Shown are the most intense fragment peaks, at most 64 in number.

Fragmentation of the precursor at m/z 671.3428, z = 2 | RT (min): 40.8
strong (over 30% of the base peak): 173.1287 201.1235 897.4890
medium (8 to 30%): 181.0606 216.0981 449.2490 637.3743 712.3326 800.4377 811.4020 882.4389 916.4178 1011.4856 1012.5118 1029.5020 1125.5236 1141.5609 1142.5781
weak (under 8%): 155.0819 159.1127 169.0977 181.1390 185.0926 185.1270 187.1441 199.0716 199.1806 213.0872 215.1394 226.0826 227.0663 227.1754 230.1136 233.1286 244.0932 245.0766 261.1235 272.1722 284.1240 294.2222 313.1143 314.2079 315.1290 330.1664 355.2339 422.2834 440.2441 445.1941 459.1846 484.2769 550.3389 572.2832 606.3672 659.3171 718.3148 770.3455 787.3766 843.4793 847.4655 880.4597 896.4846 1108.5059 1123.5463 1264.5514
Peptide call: SLEDPYSQQIR[+6.0201] (very strong, 99%)
Calculated monoisotopic mass: 1340.6668 Da
Mass error: +3.2 ppm
Protein: Integrator complex subunit 7 (INTS7, Q9NVH2)
Position in protein: 930-940
Organism: Homo sapiens
Neutral mass: 1340.671 Da
Assignments: a2 173.13; y1 181.14; int(DP-CO) 185.09; b2 201.12; int(DP) 213.09; int(SQ) 216.10; int(ED-H2O) 227.07; int(PY-CO) 233.13; int(ED) 245.08; int(PY) 261.12; y2 294.22; b3 330.17; y3 422.28; y7-H2O²⁺ 440.24; b4 445.19; y7²⁺ 449.25; y4 550.34; y5 637.37; y6 800.44; y7-NH3 880.46; y7 897.49; y8 1012.51; y9-H2O 1123.55; y9 1141.56

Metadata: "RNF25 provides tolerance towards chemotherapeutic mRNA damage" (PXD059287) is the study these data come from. The biological source of the sample is Homo sapiens. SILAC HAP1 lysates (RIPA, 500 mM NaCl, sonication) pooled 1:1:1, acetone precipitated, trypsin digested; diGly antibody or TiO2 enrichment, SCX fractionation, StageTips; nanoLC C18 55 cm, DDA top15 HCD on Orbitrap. Recorded for this sample: strain: HAP1; material: cells; dose: 5 µM; time: 4 hours; extract: diGly (ubiquitin remnant) peptide enrichment. Proteins were cut into peptides with trypsin. Acquisition details: instrument Q Exactive Plus, fragmentation HCD.